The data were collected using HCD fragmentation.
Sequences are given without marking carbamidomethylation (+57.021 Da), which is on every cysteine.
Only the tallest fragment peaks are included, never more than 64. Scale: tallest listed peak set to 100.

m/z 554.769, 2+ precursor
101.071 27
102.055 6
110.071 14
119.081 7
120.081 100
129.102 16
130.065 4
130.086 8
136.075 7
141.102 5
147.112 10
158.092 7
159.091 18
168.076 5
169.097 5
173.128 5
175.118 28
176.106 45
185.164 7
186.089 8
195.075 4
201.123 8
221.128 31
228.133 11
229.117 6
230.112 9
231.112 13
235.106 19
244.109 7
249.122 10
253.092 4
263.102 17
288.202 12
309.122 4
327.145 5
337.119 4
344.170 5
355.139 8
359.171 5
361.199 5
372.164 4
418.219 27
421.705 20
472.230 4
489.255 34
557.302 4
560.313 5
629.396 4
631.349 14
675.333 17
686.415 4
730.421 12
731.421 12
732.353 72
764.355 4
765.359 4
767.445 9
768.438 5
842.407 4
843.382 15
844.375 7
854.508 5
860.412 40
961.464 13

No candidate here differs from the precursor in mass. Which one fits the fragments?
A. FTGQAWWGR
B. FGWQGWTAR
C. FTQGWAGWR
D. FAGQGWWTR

The peptide is FTQGWAGWR (C). b and y ions matched: 6 for A, 2 for B, 9 for C and 2 for D.

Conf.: very strong, 99%
Identified fragments:
* 101.071 = imm(Q)
* 120.081 = imm(F)
* 158.092 = y1-NH3
* 159.091 = imm(W)
* 175.118 = y1
* 221.128 = a2
* 230.112 = int TQ
* 231.112 = b2-H2O
* 244.109 = int GW
* 249.122 = b2
* 344.170 = y2-NH3
* 359.171 = b3-H2O
* 361.199 = y2
* 372.164 = int QGW
* 418.219 = y3
* 472.230 = y4-NH3
* 489.255 = y4
* 675.333 = y5
* 732.353 = y6
* 843.382 = y7-NH3
* 860.412 = y7
* 961.464 = y8